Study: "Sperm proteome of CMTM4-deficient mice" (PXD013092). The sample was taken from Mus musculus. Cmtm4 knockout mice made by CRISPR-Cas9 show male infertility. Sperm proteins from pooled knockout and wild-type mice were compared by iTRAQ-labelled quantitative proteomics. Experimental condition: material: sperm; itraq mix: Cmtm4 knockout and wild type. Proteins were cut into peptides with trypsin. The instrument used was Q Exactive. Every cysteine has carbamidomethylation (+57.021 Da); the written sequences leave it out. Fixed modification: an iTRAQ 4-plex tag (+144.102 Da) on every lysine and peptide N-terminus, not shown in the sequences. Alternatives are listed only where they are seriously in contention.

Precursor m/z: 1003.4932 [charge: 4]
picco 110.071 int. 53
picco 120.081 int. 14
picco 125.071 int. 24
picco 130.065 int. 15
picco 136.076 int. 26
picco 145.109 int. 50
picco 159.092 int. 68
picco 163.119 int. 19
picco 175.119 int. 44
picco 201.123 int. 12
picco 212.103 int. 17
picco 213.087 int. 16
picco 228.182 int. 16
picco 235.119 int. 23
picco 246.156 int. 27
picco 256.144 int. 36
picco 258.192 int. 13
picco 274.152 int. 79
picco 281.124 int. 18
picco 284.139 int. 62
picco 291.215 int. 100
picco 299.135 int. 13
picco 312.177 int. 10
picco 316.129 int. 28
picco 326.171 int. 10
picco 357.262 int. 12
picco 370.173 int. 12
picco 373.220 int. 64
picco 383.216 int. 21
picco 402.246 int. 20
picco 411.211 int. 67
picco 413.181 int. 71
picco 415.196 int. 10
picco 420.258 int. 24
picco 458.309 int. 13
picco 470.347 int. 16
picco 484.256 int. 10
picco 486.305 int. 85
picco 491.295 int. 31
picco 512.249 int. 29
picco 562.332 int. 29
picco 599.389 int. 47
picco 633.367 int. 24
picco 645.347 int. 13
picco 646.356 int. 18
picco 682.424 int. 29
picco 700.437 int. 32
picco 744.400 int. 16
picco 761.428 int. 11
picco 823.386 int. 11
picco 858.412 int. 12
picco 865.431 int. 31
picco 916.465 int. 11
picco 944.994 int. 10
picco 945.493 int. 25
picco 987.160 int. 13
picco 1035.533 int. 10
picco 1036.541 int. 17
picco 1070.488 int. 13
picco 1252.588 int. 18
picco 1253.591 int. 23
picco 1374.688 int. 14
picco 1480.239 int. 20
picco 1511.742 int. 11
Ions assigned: 291.22: y1 | 420.26: y2 | 491.30: y3 | 562.33: y4 | 633.37: y5 | 761.43: y6 | 646.36: y9²⁺ | 944.99: y14²⁺ | 274.15: b1 | 411.21: b2 | 823.39: b5 | 402.25: y2-H2O | 744.40: y6-NH3 | 246.16: a1 | 383.22: a2 | 326.17: int. PDL | 413.18: int. PWE | 415.20: int. WEV | 512.25: int. PWEV | 110.07: immonium H | 120.08: immonium F | 136.08: immonium Y | 159.09: immonium W | 145.11: intact tag
Shortlist:
- EHPWEVMPDLYFYRDPEEIEKEEQAAAEK: probable, 90%
Modified residues: only the fixed ones | Formula: C173[13C]9H268N41[15N]3O56S | Calculated mass: 4009.9410 Da | Precursor mass error: +0.7 ppm | Share of listed intensity explained: 47% | Protein: Small ribosomal subunit protein uS2 (Rpsa, P14206) | Location: 192-220 | Species: Mus musculus | Neutral mass: 4009.944 Da | Order not shown by the fragments: P3-E5, V6-D15, P16-E20, K21-E23